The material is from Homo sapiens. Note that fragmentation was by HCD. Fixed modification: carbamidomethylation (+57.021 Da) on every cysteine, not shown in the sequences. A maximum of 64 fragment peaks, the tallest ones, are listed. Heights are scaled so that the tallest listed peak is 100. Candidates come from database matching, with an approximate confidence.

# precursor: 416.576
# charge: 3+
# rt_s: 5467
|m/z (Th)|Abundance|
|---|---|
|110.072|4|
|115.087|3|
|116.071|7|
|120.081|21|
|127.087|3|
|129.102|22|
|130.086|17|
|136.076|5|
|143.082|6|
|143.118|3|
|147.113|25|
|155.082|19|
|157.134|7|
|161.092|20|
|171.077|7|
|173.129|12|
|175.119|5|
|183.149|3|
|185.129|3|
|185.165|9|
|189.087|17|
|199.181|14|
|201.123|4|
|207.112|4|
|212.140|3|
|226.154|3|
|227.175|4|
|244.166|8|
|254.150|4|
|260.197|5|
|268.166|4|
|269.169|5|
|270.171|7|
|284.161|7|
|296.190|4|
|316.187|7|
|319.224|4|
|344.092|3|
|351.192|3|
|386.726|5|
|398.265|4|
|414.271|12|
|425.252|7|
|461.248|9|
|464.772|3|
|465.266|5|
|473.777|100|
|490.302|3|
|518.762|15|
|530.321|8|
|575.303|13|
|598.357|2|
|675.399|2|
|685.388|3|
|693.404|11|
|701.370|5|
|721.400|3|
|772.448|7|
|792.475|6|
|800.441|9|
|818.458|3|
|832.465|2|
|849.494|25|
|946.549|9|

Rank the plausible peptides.
TSLPGVARYGVK 0.99

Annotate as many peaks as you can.
internal PG-CO = 127.087 | y1-H2O = 129.102 | y1-NH3 = 130.086 | immonium Y = 136.076 | y1 = 147.113 | internal PG = 155.082 | a2 = 161.092 | b2-H2O = 171.077 | internal SL-CO = 173.129 | b2 = 189.087 | internal SL = 201.123 | internal PGV = 254.150 | internal LPG = 268.166 | b3-H2O = 284.161 | y9+++ = 316.187 | y8++ = 425.252 | y9-NH3++ = 465.266 | y9++ = 473.777 | y10++ = 530.321 | y6 = 693.404 | y7 = 792.475 | y8-NH3 = 832.465 | y8 = 849.494 | y9 = 946.549